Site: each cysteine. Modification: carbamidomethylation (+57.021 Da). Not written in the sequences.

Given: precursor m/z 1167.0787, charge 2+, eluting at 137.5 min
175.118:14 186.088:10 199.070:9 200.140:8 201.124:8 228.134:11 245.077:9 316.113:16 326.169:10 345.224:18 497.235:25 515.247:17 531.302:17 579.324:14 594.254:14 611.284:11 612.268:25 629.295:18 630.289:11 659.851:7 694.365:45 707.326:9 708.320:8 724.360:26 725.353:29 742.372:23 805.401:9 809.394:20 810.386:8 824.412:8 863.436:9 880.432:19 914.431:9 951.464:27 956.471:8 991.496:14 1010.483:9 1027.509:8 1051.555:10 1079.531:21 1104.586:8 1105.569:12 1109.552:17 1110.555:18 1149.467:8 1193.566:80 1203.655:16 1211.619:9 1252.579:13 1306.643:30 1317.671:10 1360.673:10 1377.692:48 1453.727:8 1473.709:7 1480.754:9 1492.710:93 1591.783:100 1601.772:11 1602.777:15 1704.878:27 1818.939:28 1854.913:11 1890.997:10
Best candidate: ESLNANIVDAINQAADYWGIR (99%)
Modified residues: none; Chemical formula: C102H157N29O34; Error: -0.8 ppm; Explained intensity: 72%; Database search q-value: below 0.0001; Measured neutral mass: 2332.143 Da
Peak assignments: y1 175.118 | internal NA 186.088 | b2-H2O 199.070 | internal LN-CO 200.140 | internal SL 201.124 | internal LN 228.134 | y3 345.224 | b5-H2O 497.235 | b5 515.247 | y4 531.302 | b6-H2O 611.284 | b6-NH3 612.268 | b6 629.295 | y5 694.365 | b7-H2O 724.360 | b7-NH3 725.353 | b7 742.372 | y6 809.394 | b8-NH3 824.412 | y7 880.432 | y8 951.464 | b9 956.471 | b10-NH3 1010.483 | b10 1027.509 | y9 1079.531 | y10 1193.566 | y11 1306.643 | y12-NH3 1360.673 | y12 1377.692 | b14 1453.727 | y13 1492.710 | y14 1591.783 | y15 1704.878 | y16 1818.939

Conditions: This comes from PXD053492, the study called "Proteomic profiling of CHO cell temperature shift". The sample is from Cricetulus griseus. Sample details: strain: CHO-K1 (monoclonal antibody producing); material: cells; medium: SFM-II; treatment: temperature shift to 31 °C. The proteins were cleaved with trypsin. MS instrument: Orbitrap Eclipse | fragmentation: HCD.